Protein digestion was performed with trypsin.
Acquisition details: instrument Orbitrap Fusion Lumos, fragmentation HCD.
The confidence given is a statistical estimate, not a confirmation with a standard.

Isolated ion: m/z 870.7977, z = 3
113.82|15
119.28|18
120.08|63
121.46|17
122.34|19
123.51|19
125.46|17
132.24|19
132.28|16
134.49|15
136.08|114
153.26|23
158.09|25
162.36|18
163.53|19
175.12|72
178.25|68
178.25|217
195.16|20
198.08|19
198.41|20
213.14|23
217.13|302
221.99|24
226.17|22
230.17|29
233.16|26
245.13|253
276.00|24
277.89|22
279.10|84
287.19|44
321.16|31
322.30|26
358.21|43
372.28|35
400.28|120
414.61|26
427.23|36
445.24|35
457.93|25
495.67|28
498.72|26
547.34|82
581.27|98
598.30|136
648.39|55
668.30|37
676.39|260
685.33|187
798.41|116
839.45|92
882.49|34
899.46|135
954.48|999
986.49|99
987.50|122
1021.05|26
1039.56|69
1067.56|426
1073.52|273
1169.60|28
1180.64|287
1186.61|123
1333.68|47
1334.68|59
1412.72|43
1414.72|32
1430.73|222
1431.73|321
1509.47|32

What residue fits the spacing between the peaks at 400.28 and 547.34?
They sit 147.06 apart, and that matches phenylalanine (F) (residue mass 147.07).

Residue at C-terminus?
Arginine, R.

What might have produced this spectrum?
[TMT6plex]-GLFEYDLLPFLSSTISPYYR
Confidence: 99%

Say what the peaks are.
175.12 is y1 | 598.30 is y4 | 685.33 is y5 | 798.41 is y6 | 899.46 is y7 | 986.49 is y8 | 1073.52 is y9 | 1186.61 is y10 | 1333.68 is y11 | 1430.73 is y12 | 287.19 is b1 | 400.28 is b2 | 547.34 is b3 | 676.39 is b4 | 839.45 is b5 | 954.48 is b6 | 1067.56 is b7 | 1180.64 is b8 | 158.09 is y1-NH3 | 321.16 is y2-NH3 | 581.27 is y4-NH3 | 668.30 is y5-NH3 | 1412.72 is y12-H2O | 372.28 is a2 | 648.39 is a4 | 1039.56 is a7 | 217.13 is PF-CO internal | 245.13 is PF internal | 279.10 is YD internal | 358.21 is LPF internal | 445.24 is PFLS internal | 120.08 is F immonium | 136.08 is Y immonium | 230.17 is whole tag | 987.50 is y8 isotope | 1334.68 is y11 isotope | 1431.73 is y12 isotope

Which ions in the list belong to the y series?
y1, y4, y5, y6, y7, y8, y9, y10, y11 and y12.